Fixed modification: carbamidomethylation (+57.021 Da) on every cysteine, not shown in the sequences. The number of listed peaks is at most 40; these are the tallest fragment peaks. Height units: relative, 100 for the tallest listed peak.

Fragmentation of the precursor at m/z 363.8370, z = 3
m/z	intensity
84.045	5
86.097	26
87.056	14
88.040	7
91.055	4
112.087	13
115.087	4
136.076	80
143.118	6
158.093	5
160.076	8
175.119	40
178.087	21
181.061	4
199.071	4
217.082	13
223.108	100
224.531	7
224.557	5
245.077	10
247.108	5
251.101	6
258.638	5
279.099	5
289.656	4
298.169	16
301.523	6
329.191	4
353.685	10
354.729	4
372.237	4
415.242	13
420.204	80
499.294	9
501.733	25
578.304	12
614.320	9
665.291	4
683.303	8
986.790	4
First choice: SYDEYTRR
Assignment confidence: near certain
Close rivals: none found
Formula: C46H68N14O17
Explained intensity: 73%
Backbone bonds with an ion: 4 of 7
Peak labels:
E-H2O immonium: 84.045
D immonium: 88.040
R-NH3 immonium: 112.087
Y immonium: 136.076
y1-NH3: 158.093
y1: 175.119
internal DE-CO: 217.082
a2: 223.108
internal DE: 245.077
b2: 251.101
internal YD: 279.099
y4-NH3^2: 289.656
y4^2: 298.169
y5-H2O^2: 353.685
y3-NH3: 415.242
y6^2: 420.204
y7^2: 501.733
y4-NH3: 578.304

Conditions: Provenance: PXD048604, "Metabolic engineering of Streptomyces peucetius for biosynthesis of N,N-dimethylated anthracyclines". The sample analysed here came from Streptomyces peucetius subsp. caesius. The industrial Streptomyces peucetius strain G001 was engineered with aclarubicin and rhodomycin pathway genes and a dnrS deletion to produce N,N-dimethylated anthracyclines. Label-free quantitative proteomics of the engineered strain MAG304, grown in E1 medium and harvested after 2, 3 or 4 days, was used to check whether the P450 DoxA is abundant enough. The enzyme used for digestion was trypsin. For these measurements the instrument was Q Exactive HF and fragmentation was done by HCD.